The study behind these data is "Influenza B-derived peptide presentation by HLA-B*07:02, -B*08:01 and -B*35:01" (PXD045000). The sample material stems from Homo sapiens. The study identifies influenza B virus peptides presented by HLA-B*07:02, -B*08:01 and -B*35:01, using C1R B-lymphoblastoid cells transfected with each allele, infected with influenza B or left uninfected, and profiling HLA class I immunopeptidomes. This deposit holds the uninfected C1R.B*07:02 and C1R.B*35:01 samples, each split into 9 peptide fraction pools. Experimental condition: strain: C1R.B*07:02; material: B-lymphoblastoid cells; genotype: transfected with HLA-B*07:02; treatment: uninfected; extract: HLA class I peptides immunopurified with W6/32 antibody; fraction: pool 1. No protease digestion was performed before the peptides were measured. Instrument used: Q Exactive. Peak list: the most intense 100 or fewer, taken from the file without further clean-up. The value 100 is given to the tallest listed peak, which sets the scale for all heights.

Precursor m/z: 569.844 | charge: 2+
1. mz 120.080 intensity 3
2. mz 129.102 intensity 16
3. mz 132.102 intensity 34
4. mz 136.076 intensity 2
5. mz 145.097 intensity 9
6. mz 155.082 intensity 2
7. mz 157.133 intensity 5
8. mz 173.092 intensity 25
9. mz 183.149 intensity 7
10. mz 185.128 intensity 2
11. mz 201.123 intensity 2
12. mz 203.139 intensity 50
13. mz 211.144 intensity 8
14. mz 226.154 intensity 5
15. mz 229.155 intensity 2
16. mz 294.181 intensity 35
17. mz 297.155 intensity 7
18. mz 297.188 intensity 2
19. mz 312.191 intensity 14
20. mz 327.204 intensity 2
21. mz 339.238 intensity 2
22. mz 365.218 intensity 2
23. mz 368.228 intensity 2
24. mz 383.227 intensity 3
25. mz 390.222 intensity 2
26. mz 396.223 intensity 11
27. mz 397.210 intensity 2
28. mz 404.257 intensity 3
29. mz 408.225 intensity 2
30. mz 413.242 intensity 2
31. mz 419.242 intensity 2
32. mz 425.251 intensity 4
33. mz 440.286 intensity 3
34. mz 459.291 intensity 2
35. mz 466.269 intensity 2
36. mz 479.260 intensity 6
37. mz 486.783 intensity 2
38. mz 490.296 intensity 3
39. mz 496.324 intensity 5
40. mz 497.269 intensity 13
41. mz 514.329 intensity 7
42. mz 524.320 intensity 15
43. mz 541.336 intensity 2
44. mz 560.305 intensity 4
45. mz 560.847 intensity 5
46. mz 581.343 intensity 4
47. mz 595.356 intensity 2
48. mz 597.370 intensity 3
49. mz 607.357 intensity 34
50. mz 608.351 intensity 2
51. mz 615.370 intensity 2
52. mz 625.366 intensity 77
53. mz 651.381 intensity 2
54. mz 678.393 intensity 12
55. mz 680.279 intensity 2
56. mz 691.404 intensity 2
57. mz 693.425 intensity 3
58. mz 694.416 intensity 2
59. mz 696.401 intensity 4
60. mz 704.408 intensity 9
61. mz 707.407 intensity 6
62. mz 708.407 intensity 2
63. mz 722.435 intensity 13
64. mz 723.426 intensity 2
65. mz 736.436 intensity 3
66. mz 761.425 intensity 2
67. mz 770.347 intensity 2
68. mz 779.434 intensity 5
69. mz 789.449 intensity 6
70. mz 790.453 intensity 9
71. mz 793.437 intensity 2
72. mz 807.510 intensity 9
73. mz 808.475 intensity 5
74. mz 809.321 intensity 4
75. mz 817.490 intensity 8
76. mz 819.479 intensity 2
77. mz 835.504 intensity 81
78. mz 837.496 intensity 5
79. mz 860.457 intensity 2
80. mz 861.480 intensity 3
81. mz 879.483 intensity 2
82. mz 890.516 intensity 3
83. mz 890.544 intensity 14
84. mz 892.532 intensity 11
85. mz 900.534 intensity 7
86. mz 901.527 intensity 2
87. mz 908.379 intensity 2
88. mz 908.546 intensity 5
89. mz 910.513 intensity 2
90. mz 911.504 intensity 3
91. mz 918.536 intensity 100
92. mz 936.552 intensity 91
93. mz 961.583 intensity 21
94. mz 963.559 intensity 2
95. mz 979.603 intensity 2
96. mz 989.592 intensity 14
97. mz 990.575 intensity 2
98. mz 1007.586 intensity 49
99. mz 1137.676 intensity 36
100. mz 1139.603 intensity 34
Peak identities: 918.536 b9-H2O; 936.552 b9; 835.504 b8; 625.366 b6; 203.139 y2; 1007.586 b10; 294.181 internal TPL-H2O; 132.102 y1; 607.357 b6-H2O; 173.092 internal TA; 524.320 b5; 312.191 internal TPL; 497.269 internal PAQVT; 396.223 internal PAQV; 145.097 internal TA-CO; 807.510 a8; 704.408 b7-H2O; 817.490 b8-H2O; 211.144 internal PL; 183.149 internal PL-CO; 297.155 internal PAQ; 496.324 a5; 226.154 b2; 425.251 b4; 597.370 a6; 383.227 internal PLTA; 185.128 y2-H2O; 408.225 b4-NH3; 413.242 internal TPLT; 201.123 internal VT; 615.370 y6; 297.188 b3; 155.082 internal TA-H2O
Putative peptide: KPAQVTPLTAL [near certain, 99%]
Modifications: none
Chemical formula: C52H91N13O15
Backbone bonds with an ion: 8 of 10
Observed mass: 1137.673 Da